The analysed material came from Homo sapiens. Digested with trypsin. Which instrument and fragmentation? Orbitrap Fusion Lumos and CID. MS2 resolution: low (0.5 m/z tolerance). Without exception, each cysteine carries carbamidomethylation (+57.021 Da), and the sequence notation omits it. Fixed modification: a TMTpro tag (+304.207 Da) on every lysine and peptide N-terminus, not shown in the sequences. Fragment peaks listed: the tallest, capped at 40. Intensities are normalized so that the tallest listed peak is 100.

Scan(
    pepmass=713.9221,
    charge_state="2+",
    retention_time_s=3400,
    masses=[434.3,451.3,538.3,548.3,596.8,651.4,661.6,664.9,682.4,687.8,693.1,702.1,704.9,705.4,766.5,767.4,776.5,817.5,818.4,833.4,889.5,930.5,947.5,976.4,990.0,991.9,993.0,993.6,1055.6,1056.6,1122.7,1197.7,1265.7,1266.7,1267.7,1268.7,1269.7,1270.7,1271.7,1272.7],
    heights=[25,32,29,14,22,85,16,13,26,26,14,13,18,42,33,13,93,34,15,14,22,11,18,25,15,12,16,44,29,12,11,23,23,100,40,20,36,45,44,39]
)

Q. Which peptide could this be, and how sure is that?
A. {"ENIDLSK": "98%"}

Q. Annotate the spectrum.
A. b1 = 434.3; y1 = 451.3; y2 = 538.3; b2 = 548.3; y3 = 651.4; precursor-H2O^2 = 704.9; y4 = 766.5; y4 iso1 = 767.4; b4 = 776.5; b5 = 889.5; b6 = 976.4; y6 = 993.6